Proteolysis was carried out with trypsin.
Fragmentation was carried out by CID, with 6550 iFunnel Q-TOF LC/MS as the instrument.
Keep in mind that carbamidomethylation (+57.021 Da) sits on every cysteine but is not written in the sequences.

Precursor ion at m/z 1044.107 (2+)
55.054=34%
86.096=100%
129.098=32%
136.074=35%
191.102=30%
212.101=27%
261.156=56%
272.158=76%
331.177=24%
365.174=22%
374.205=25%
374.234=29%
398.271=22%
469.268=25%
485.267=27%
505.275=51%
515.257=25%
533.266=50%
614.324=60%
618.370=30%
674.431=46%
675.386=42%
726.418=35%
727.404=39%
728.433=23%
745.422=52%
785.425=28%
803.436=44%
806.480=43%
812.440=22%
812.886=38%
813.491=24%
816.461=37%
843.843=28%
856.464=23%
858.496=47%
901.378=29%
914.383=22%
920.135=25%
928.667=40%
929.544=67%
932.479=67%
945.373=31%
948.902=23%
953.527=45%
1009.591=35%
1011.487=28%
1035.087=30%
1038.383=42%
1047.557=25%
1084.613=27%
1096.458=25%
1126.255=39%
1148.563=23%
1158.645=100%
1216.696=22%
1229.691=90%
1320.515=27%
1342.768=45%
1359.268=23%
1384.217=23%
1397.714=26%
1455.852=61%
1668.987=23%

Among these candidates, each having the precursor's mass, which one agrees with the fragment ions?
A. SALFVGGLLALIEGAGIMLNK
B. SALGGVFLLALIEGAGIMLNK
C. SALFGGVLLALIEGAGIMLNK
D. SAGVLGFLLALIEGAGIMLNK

C (SALFGGVLLALIEGAGIMLNK). Matching the b and y ions to the spectrum gives 17 for A, 17 for B, 19 for C and 16 for D.

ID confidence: very strong, 99%
What each peak is:
86.096	immonium L/I
1158.645	y11
1229.691	y12
272.158	b3
932.479	y9
929.544	b10
1455.852	y14
614.324	b7-18
261.156	y2
745.422	b8
505.275	y4
533.266	b6
858.496	b9
1342.768	y13
803.436	y8
806.480	y16(2+)
675.386	y6
727.404	b8-18
1035.087	parent-18(2+)
618.370	y5
374.234	y3
515.257	b6-18
1668.987	y17
728.433	y14(2+)